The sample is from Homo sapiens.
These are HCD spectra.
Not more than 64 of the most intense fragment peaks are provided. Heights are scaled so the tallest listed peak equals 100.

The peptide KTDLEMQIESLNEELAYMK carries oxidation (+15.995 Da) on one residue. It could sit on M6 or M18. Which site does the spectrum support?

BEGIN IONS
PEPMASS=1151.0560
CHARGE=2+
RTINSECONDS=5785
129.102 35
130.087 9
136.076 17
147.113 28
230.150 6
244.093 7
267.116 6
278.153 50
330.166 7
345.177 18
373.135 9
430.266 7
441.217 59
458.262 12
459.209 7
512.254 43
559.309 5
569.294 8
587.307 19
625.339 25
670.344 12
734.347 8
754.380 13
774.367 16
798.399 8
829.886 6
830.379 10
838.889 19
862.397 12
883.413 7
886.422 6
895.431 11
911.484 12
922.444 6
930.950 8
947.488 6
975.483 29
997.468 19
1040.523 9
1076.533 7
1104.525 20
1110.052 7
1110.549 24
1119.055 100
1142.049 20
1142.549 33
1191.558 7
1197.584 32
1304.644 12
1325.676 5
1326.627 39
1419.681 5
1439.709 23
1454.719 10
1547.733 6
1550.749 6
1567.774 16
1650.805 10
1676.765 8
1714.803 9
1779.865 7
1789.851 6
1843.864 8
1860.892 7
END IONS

M6 is the modified position, so the peptide reads KTDLEM(+15.99)QIESLNEELAYMK. Fits M6, not M18: y_2 at 278.153, y_3 at 441.217 and y_4 at 512.254.

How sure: near certain, 99%
Peak annotations: y_1 (147.113), y_2 (278.153), y_3 (441.217), y_4 (512.254), y_5 (625.339), y_6 (754.380), y_8 (997.468), y_9 (1110.549), y_10 (1197.584), y_11 (1326.627), y_12 (1439.709), y_13 (1567.774), y_14 (1714.803), b_2 (230.150), b_3 (345.177), b_4 (458.262), b_5 (587.307), b_6 (734.347), b_7 (862.397), b_8 (975.483), b_9 (1104.525), b_10 (1191.558), b_11 (1304.644), b_13 (1547.733), b_13^2 (774.367), b_14 (1676.765), b_14^2 (838.889), b_15 (1789.851), b_15^2 (895.431), b_16 (1860.892), b_16^2 (930.950), y_1-18 (129.102), y_1-17 (130.087), y_13-17 (1550.749), y_14-64 (1650.805), b_5-18 (569.294), b_6-64 (670.344), b_7-64 (798.399), b_8-64 (911.484), b_9-64 (1040.523), b_14-18^2 (829.886), b_14-17^2 (830.379), b_15-18^2 (886.422), a_4 (430.266), a_5 (559.309), a_8 (947.488), a_9 (1076.533), prec-64^2 (1119.055), prec-18^2 (1142.049), prec-17^2 (1142.549), internal NE (244.093), internal TDL (330.166), internal NEE (373.135), internal TDLE (459.209), imm(Y) (136.076)